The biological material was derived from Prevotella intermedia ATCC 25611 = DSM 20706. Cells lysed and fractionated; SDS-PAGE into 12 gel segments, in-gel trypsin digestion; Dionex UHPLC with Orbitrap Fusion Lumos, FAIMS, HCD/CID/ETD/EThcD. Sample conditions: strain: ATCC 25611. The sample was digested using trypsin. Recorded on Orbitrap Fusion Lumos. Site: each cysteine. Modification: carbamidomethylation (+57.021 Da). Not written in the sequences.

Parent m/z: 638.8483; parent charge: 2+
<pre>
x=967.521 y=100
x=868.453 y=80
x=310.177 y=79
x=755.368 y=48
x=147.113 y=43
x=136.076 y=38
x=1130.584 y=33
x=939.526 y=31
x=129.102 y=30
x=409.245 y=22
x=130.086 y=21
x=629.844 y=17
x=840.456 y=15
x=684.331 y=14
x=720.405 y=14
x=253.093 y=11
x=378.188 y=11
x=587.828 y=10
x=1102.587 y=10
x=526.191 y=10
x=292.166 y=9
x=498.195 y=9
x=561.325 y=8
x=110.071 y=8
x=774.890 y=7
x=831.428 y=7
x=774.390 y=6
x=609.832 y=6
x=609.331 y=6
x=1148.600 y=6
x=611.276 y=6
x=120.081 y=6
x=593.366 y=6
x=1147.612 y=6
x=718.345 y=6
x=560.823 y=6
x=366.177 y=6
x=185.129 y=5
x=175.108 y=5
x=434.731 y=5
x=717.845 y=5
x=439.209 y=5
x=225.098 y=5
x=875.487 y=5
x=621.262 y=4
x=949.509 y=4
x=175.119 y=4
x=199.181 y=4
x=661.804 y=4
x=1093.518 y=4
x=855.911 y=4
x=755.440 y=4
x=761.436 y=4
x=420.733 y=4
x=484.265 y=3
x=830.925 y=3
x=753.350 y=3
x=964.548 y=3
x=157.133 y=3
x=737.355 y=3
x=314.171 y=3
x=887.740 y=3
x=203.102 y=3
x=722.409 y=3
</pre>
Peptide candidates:
* (+42.01)-NREIEAIVYK: 75%
Neutral mass: 1275.682 Da
Peak assignments:
129.102 → y1-18
130.086 → y1-17
136.076 → immonium Y
147.113 → y1
157.133 → int(AI-28)
185.129 → int(AI)
292.166 → y2-18
310.177 → y2
314.171 → int(IEA)
378.188 → b6^2
409.245 → y3
434.731 → b7^2
484.265 → b8^2
560.823 → y9^2
593.366 → y5
629.844 → precursor-18^2
684.331 → b5
722.409 → y6
737.355 → b6-18
755.368 → b6
840.456 → a7
868.453 → b7
939.526 → a8
949.509 → b8-18
967.521 → b8
1102.587 → a9
1130.584 → b9